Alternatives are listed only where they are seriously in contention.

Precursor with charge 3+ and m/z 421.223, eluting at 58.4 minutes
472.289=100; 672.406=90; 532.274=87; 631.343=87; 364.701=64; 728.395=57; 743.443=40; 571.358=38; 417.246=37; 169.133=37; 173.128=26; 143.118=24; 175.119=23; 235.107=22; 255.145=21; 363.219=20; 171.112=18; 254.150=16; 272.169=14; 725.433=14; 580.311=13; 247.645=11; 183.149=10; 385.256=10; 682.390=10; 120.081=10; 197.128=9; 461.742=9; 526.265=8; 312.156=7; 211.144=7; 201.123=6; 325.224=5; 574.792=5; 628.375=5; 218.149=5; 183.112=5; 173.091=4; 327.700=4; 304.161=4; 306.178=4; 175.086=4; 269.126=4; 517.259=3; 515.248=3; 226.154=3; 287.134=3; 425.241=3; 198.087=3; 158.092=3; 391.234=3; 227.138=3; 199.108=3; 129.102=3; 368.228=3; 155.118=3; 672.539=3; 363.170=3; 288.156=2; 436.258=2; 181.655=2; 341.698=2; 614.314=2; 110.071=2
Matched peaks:
mz,ion
175.119,y1 +R
247.645,y3++ +YR
461.742,y7++
526.265,y8++ +E
574.792,y9++ +P
211.144,b2 +LP
158.092,y1-NH3
517.259,y8-H2O++
183.149,a2
First choice: LPEALEDYRR [good]
Modifications: none | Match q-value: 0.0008 | Protein's organism: Mycobacterium tuberculosis
Another precursor seems to contribute: LPVDLER/2 at m/z 421.24, with y2 304.161, y3 417.246, b4 425.241, y4 532.274, y5 631.343, y6 728.395

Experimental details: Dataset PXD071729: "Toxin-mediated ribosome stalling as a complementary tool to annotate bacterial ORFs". The analysed material came from Mycobacterium tuberculosis H37Rv. Digest: trypsin. The peptides were measured on Orbitrap Eclipse.